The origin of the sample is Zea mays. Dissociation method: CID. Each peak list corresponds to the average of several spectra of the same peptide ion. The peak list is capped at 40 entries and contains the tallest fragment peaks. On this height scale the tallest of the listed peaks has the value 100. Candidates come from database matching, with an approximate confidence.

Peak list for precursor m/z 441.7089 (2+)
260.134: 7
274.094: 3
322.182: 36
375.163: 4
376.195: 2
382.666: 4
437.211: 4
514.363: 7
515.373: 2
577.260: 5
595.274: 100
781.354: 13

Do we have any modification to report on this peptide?
No, none.

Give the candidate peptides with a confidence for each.
1) TWSADFR (99%)

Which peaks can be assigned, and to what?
{"y5": 595.27, "y2": 322.18, "y6": 781.35, "a2": 260.13, "y5-H2O": 577.26, "b3": 375.16, "y6-NH3 2+": 382.67, "y3": 437.21}

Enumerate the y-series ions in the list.
y2, y3, y5 and y6.

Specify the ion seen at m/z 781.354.
Peak at m/z 781.354, assigned y6: the last 6 residues (WSADFR), charge 1+.